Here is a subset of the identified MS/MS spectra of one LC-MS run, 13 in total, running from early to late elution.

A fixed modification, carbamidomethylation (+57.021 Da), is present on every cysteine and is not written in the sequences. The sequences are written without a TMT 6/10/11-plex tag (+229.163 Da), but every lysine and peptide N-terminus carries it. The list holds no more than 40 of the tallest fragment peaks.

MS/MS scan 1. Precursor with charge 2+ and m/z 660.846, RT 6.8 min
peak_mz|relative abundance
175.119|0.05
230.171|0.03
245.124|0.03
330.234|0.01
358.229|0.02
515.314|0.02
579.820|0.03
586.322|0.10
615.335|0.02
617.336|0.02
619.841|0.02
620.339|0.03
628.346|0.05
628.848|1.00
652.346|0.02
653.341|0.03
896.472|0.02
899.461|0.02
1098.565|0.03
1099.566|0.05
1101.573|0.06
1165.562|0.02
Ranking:
#1 GAM[Oxidation]QAAGGAVSR	90%
Modifications: oxidation on M3 | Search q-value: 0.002 | From protein: tRNA modification GTPase MnmE (mnmE, A0A3T1CEX5)
Annotated peaks: 175.12 [y1], 230.17 [whole tag], 245.12 [y2-NH3], 330.23 [a2], 358.23 [b2], 617.34 [y7], 628.85 [precursor-CH4SO++], 652.35 [precursor-NH3++]

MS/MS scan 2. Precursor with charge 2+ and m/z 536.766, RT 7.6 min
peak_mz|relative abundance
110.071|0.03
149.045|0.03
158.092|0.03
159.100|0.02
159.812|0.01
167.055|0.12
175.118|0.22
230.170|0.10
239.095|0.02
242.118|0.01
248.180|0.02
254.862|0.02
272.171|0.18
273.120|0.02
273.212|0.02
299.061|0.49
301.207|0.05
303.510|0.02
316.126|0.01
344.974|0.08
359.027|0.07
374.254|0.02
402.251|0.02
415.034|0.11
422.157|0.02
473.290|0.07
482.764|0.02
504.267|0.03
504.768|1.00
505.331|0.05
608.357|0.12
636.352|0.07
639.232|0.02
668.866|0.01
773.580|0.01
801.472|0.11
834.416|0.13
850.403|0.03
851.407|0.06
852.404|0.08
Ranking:
#1 ATAYM[Oxidation]DR	90%
Modifications: oxidation on M5 | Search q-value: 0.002
Annotated peaks: 158.09 [y1-NH3], 175.12 [y1], 230.17 [whole tag], 273.12 [y2-NH3], 273.21 [a1], 301.21 [b1], 374.25 [a2], 402.25 [b2], 473.29 [b3], 504.77 [precursor-CH4SO++], 608.36 [a4], 636.35 [b4], 834.42 [b6-CH4SO]

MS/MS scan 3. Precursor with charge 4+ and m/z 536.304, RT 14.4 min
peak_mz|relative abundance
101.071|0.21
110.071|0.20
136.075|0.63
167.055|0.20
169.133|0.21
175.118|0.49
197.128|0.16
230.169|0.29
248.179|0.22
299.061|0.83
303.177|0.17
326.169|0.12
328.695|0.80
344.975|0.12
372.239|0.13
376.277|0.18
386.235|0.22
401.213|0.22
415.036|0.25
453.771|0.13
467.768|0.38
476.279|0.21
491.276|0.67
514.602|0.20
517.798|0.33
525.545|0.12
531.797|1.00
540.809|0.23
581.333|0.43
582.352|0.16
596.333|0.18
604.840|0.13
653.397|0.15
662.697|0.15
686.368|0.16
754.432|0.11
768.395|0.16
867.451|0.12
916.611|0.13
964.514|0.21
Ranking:
#1 RVGGATYQVPVEVRPER	90%
Modifications: only the fixed ones | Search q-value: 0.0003 | From protein: Small ribosomal subunit protein uS7 (rpsG, A0A222EY10)
Annotated peaks: 101.07 [immonium Q], 136.08 [immonium Y], 169.13 [internal VP-CO], 175.12 [y1], 197.13 [internal VP], 230.17 [whole tag], 326.17 [internal PVE], 328.70 [y5++], 386.24 [b6++], 401.21 [y3], 467.77 [b7++], 491.28 [y8++], 531.80 [b8++], 540.81 [y9++], 581.33 [b9++], 582.35 [b4-NH3], 604.84 [y10++], 653.40 [b5-NH3], 686.37 [y11++], 754.43 [b6-NH3], 768.40 [y6-NH3], 964.51 [y8-NH3]

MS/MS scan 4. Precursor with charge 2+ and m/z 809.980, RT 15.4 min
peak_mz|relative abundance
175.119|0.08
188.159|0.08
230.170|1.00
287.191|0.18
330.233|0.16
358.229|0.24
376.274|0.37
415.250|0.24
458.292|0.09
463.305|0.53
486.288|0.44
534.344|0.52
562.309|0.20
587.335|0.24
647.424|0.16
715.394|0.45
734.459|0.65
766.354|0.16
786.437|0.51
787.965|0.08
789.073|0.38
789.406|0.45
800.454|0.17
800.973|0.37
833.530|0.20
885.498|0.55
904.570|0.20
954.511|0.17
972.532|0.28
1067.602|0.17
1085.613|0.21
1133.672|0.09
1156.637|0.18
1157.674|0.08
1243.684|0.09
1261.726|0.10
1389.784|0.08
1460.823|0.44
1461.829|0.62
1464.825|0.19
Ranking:
#1 GAGATQAVSIASK	99%
Modifications: only the fixed ones | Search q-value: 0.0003
Annotated peaks: 230.17 [whole tag], 287.19 [b1], 330.23 [a2], 358.23 [b2], 376.27 [y1], 415.25 [b3], 458.29 [a4], 463.31 [y2], 486.29 [b4], 534.34 [y3], 587.34 [b5], 647.42 [y4], 715.39 [b6], 734.46 [y5], 786.44 [b7], 800.97 [precursor-H2O++], 833.53 [y6], 885.50 [b8], 904.57 [y7], 954.51 [b9-H2O], 972.53 [b9], 1067.60 [b10-H2O], 1085.61 [b10], 1133.67 [y9], 1243.68 [b12], 1261.73 [y11]

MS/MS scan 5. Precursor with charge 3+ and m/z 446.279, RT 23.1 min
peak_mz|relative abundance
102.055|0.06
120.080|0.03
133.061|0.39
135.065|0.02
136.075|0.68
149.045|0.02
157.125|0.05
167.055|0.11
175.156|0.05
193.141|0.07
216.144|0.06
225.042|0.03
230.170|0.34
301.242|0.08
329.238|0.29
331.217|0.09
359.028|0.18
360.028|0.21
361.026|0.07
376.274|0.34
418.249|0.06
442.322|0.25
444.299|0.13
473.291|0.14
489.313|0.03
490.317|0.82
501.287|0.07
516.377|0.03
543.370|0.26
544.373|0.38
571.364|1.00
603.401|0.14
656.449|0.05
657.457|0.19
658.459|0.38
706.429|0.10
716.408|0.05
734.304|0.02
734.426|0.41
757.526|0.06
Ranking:
#1 VIEYLNK	99%
Modifications: only the fixed ones | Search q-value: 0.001 | From protein: Bacterioferritin (bfr, A0A222EXV5)
Annotated peaks: 102.06 [immonium E], 136.08 [immonium Y], 230.17 [whole tag], 301.24 [a1], 329.24 [b1], 376.27 [y1], 442.32 [b2], 473.29 [y2-NH3], 490.32 [y2], 543.37 [a3], 571.36 [b3], 603.40 [y3], 706.43 [a4], 734.43 [b4]

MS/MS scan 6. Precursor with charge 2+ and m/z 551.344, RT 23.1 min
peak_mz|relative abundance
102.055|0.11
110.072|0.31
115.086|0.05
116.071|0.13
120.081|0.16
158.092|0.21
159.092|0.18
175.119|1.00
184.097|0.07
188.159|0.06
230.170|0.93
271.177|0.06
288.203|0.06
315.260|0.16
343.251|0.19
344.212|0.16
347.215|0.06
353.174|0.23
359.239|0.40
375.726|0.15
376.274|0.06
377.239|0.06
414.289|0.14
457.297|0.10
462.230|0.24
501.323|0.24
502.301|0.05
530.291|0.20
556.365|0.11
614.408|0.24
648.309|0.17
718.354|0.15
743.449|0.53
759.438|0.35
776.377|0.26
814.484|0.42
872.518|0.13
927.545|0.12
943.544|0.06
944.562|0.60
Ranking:
#1 IASLEALR	99%
Modifications: only the fixed ones | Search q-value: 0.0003 | From protein: MerR family transcriptional regulator (D0Y83_01505, A0A5P6N7V2)
Annotated peaks: 102.06 [immonium E], 158.09 [y1-NH3], 175.12 [y1], 230.17 [whole tag], 271.18 [y2-NH3], 288.20 [y2], 315.26 [a1], 343.25 [b1], 359.24 [y3], 414.29 [b2], 501.32 [b3], 614.41 [b4], 743.45 [b5], 759.44 [y7], 814.48 [b6]

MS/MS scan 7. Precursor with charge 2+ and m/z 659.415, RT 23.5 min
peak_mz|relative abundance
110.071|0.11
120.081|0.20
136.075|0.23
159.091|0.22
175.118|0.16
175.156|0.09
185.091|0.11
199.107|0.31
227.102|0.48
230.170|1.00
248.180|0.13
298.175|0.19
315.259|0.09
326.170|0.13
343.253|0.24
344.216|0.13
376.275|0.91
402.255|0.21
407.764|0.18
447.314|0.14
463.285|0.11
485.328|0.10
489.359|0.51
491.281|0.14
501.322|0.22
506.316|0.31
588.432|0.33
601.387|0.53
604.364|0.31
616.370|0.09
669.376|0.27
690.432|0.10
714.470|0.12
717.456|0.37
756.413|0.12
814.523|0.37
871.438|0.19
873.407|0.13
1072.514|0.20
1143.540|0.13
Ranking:
#1 NFLLPQK	99%
Modifications: only the fixed ones | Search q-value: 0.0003 | From protein: Large ribosomal subunit protein bL9 (rplI, A0A222EVB7)
Annotated peaks: 120.08 [immonium F], 230.17 [whole tag], 344.22 [b1], 376.28 [y1], 463.29 [a2], 491.28 [b2], 601.39 [y3], 604.36 [b3], 714.47 [y4]

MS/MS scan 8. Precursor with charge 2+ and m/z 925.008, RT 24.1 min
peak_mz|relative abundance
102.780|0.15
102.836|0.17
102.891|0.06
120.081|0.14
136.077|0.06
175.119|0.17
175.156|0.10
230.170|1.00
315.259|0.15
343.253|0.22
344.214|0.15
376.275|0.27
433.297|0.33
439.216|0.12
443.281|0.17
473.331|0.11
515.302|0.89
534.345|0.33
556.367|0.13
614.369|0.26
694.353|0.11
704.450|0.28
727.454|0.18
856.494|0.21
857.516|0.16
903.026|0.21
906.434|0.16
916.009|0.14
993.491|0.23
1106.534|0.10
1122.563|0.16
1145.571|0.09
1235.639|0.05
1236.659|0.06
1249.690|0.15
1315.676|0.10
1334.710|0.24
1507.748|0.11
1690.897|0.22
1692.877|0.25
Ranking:
#1 IGDVIECEGITGK	99%
Modifications: only the fixed ones | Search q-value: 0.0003
Annotated peaks: 230.17 [whole tag], 315.26 [a1], 343.25 [b1], 376.28 [y1], 433.30 [y2], 515.30 [b3], 534.35 [y3], 614.37 [b4], 704.45 [y5], 727.45 [b5], 856.49 [b6], 916.01 [precursor-H2O++], 1122.56 [y8], 1145.57 [b8], 1235.64 [y9], 1315.68 [b10], 1334.71 [y10]

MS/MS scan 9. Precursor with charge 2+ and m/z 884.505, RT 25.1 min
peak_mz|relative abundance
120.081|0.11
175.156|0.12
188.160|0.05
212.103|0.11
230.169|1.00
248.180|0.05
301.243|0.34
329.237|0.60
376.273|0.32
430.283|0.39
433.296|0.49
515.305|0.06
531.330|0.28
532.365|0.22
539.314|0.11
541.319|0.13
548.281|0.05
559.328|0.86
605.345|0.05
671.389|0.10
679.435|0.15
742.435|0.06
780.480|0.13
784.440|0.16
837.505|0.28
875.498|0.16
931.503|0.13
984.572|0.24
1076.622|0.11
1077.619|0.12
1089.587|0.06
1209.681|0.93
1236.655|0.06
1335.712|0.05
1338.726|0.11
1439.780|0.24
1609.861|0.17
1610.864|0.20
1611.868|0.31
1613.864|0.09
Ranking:
#1 VTEPGAFGTFVGK	99%
Modifications: only the fixed ones | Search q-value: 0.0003 | From protein: Bifunctional metallophosphatase/5'-nucleotidase (D0Y83_01365, A0A5P6N7V1)
Annotated peaks: 120.08 [immonium F], 230.17 [whole tag], 301.24 [a1], 329.24 [b1], 376.27 [y1], 430.28 [b2], 433.30 [y2], 531.33 [a3], 532.37 [y3], 541.32 [b3-H2O], 559.33 [b3], 605.35 [y10++], 679.44 [y4], 780.48 [y5], 784.44 [b6], 837.51 [y6], 875.50 [precursor-H2O++], 931.50 [b7], 984.57 [y7], 1089.59 [b9], 1209.68 [y10], 1236.66 [b10], 1335.71 [b11], 1338.73 [y11], 1439.78 [y12]

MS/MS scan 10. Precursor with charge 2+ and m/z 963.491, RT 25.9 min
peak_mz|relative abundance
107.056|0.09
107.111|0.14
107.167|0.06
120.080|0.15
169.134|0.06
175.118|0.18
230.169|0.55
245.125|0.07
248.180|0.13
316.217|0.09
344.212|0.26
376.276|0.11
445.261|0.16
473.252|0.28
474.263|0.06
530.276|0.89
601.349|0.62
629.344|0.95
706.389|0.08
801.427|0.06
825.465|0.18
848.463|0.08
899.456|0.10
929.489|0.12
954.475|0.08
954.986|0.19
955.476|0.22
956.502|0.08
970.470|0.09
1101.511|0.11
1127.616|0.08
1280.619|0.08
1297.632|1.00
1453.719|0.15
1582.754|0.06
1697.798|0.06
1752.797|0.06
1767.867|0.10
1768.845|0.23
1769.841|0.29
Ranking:
#1 NEGVPVMAAGFTNFSR	90%
Modifications: only the fixed ones | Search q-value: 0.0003 | From protein: UDP-N-acetylmuramoyl-L-alanyl-D-glutamate--2,6-diaminopimelate ligase (murE, A0A3T1CGY9)
Annotated peaks: 120.08 [immonium F], 175.12 [y1], 230.17 [whole tag], 245.13 [y2-NH3], 316.22 [a1], 344.21 [b1], 445.26 [a2], 473.25 [b2], 530.28 [b3], 601.35 [a4], 629.34 [b4], 825.47 [b6], 954.48 [precursor-H2O++], 956.50 [b7], 970.47 [y9], 1101.51 [y10], 1297.63 [y12], 1453.72 [y14], 1582.75 [y15]

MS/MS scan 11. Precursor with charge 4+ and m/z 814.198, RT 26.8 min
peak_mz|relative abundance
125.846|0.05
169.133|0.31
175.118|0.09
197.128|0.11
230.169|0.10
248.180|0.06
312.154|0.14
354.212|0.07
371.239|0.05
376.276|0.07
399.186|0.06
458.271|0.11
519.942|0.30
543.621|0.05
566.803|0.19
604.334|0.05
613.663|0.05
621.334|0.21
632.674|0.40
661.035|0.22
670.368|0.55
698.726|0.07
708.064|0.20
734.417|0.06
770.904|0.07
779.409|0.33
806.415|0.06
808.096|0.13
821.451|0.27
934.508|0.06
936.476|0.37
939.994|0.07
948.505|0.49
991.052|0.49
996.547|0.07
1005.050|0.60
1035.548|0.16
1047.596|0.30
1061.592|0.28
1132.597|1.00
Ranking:
#1 GYRPAVMNRPADAPIGLIPVDSLYSPVR	99%
Modifications: only the fixed ones | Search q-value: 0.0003 | From protein: DNA-directed RNA polymerase subunit alpha (rpoA, A0A222EUN2)
Annotated peaks: 169.13 [internal PV-CO], 175.12 [y1], 197.13 [internal PV], 230.17 [whole tag], 312.15 [internal PVD], 354.21 [y3-NH3], 371.24 [y3], 399.19 [internal PVDS], 458.27 [y4], 519.94 [b12+++], 543.62 [b13+++], 566.80 [y10++], 613.66 [b15+++], 621.33 [y5], 632.67 [b16+++], 670.37 [b17+++], 708.06 [b18+++], 734.42 [y6], 779.41 [b12++], 806.42 [b13-NH3++], 821.45 [y7], 936.48 [y8], 939.99 [b16-NH3++], 948.51 [b16++], 1005.05 [b17++], 1035.55 [y9], 1061.59 [b18++], 1132.60 [y10]

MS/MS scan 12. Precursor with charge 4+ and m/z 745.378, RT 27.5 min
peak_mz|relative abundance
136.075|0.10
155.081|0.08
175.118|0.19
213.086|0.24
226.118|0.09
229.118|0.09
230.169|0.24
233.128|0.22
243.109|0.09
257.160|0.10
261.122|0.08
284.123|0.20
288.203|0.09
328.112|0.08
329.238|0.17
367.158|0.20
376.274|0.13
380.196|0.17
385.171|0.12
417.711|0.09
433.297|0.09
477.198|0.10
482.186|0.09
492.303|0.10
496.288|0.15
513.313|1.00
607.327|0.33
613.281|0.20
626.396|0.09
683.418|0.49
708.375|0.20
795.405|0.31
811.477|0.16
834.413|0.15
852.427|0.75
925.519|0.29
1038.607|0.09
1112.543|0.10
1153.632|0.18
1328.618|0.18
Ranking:
#1 VYDTSGPYTDPDATIDINQGLPQLR	99%
Modifications: only the fixed ones | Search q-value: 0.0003 | From protein: Phosphomethylpyrimidine synthase (thiC, A0A5P6N7G3)
Annotated peaks: 136.08 [immonium Y], 155.08 [internal GP], 175.12 [y1], 213.09 [internal DP], 226.12 [internal PQ], 229.12 [internal ID], 230.17 [whole tag], 233.13 [internal PY-CO], 243.11 [internal NQ], 257.16 [y4++], 261.12 [internal PY], 284.12 [internal PDA], 288.20 [y2], 328.11 [internal DPD], 329.24 [b1], 385.17 [internal PDAT], 477.20 [internal PYTD], 492.30 [b2], 496.29 [y4-NH3], 513.31 [y4], 607.33 [b3], 613.28 [internal PDATID], 626.40 [y5], 683.42 [y6], 708.38 [b4], 795.41 [b5], 811.48 [y7], 834.41 [b6-H2O], 852.43 [b6], 925.52 [y8], 1038.61 [y9], 1112.54 [b8], 1153.63 [y10], 1328.62 [b10]

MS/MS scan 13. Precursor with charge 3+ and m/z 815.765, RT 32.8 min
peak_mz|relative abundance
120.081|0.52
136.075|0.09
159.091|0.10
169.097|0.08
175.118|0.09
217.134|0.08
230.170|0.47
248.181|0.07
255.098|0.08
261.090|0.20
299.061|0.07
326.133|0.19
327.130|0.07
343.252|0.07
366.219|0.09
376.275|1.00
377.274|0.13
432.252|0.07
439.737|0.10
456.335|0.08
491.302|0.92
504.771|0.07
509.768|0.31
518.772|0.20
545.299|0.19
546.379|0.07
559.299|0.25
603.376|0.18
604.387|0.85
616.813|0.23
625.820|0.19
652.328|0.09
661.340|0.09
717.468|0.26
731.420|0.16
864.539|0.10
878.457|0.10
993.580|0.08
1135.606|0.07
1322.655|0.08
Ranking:
#1 ILM[Oxidation]QM[Oxidation]GTVDAMEFLLDK	99%
Modifications: oxidation on M3 and oxidation on M5 | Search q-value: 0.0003 | From protein: Transcription termination factor Rho (rho, A0A222ES35)
Annotated peaks: 120.08 [immonium F], 230.17 [whole tag], 261.09 [internal ME], 343.25 [b1], 376.28 [y1], 456.34 [b2], 491.30 [y2], 603.38 [b3], 604.39 [y3], 717.47 [y4], 731.42 [b4], 864.54 [y5], 878.46 [b5], 993.58 [y6], 1135.61 [b8]

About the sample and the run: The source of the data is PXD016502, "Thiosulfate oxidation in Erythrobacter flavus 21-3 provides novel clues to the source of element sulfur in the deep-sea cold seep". Origin (species): Qipengyuania flava. Sample conditions: strain: 21-3; genome: CP032228; material: cells; genotype: wild type; medium: 2216E marine broth in artificial seawater. The digestion used trypsin. Instrument used: Q Exactive Plus. Fragmentation used: HCD.